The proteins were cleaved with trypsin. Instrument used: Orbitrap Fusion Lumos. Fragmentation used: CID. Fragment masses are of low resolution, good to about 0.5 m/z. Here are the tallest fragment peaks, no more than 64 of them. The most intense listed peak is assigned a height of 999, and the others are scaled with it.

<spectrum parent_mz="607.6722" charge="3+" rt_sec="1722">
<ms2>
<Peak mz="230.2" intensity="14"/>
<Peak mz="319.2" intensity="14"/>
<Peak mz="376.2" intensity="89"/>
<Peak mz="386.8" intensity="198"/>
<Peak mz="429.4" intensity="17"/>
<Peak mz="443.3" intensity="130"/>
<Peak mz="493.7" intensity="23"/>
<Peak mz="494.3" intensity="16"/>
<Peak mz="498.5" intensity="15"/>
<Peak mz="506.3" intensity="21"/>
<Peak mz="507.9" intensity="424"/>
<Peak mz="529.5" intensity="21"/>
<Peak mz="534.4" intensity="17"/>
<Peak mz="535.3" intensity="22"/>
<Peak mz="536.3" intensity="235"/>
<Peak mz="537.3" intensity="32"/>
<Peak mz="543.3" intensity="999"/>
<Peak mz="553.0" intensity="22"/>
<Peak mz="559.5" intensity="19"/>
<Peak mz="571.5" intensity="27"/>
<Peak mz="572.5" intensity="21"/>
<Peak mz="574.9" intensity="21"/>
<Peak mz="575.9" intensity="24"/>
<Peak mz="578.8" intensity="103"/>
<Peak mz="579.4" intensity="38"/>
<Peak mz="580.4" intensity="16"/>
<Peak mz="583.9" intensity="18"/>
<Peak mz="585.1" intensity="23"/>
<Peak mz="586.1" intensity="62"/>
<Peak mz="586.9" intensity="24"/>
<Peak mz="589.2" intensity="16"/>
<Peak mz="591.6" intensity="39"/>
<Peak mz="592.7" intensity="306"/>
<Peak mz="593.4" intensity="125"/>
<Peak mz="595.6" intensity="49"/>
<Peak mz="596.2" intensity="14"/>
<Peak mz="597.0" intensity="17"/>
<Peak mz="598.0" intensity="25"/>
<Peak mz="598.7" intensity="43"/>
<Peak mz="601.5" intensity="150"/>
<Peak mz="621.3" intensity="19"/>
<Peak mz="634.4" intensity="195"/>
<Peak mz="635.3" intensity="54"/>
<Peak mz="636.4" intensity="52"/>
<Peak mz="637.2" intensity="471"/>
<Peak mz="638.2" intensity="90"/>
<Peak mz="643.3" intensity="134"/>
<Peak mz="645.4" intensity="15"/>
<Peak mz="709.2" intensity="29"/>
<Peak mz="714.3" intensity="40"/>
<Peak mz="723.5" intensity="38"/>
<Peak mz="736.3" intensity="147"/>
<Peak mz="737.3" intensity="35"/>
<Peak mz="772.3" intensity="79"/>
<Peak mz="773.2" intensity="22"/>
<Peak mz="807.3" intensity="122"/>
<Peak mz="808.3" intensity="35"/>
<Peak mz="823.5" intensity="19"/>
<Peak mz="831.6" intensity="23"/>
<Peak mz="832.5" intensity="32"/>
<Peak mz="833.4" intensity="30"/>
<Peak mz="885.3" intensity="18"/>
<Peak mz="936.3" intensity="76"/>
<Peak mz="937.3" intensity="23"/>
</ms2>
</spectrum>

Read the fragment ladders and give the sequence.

The neutral mass is 1819.995 Da for the 3+ precursor at m/z 607.6722.

Starting from water plus a proton (19.018), the y series reads from the C-terminus:
y1 376.2: +357.2 = K(+229.16)
y2 536.3: +160.1 = C(+57.02)
y3 637.2: +100.9 = T
y4 736.3: +99.1 = V
y5 807.3: +71.0 = A
y6 936.3: +129.0 = E
Mass difference, last y ion to MH+: 884.7 = an unread stretch

b series, read from the N-terminus, beginning at a proton (1.007):
b2 506.3: +505.3 = possibly E + F, or E + M(+15.99), or L/I + Y, after taking off the terminal +229.16
b4 772.3: +266.0 = possibly E + H
b5 885.3: +113.0 = L/I

Together the steps give <gap 505.3><gap 266.0>LEAVTC[Carbamidomethyl]K[TMT6plex], with each open stretch written as its mass. Each L may be isoleucine.

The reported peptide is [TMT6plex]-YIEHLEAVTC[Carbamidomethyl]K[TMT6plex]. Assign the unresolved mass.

505.3: [TMT6plex]-YI, 505.310 by calculation
266.0: EH, 266.102 by calculation
Total: 1819.991 Da calculated, 1819.995 Da from the precursor.

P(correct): 99%
Assigned peaks: 376.2 -> y1; 536.3 -> y2; 637.2 -> y3; 736.3 -> y4; 807.3 -> y5; 936.3 -> y6; 506.3 -> b2; 772.3 -> b4; 386.8 -> b4^2; 885.3 -> b5; 443.3 -> b5^2; 507.9 -> b6^2; 543.3 -> b7^2; 592.7 -> b8^2; 643.3 -> b9^2; 723.5 -> b10^2; 634.4 -> b9-18^2; 601.5 -> precursor-18^3; 537.3 -> y2 13C; 638.2 -> y3 13C; 737.3 -> y4 13C; 773.2 -> b4 13C; 808.3 -> y5 13C; 937.3 -> y6 13C